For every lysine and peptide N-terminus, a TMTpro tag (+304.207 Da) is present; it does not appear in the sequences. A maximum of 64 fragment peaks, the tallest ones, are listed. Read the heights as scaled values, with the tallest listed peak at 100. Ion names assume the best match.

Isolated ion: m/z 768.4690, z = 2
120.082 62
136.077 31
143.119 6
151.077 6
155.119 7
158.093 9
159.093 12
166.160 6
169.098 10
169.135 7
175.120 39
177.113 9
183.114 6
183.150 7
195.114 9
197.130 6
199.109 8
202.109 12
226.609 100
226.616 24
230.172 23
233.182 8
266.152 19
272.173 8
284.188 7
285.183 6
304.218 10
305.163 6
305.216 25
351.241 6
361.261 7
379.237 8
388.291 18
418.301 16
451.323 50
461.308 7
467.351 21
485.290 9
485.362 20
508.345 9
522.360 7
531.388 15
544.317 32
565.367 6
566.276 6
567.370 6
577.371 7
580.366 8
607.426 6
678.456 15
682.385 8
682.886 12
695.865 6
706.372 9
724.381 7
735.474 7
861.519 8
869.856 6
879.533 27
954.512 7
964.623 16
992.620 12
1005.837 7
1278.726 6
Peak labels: 120.082 imm. F | 266.152 internal PPA | 305.216 tag ion | 379.237 internal LPPA | 418.301 b1 | 531.388 b2 | 544.317 y5 | 678.456 b3 | 735.474 b4 | 861.519 b6-H2O | 879.533 b6 | 964.623 a7 | 992.620 b7
Shortlist:
* LLFGSGLPPALF (prob. 70%)

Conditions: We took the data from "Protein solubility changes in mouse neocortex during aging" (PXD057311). Sample organism: Mus musculus. Neocortex tissue fractions run on short gels, in-gel trypsin digestion, TMT 18-plex labelling, pooling, basic pH reverse phase fractionation, nano C18 LC-MS/MS (90 min gradient) in data-dependent HCD mode on an Orbitrap. Recorded for this sample: run type: fraction series; material: neocortex; fraction: basic pH fraction 54. Digestion: trypsin. For these measurements the instrument was Orbitrap Exploris 480 and fragmentation was done by HCD.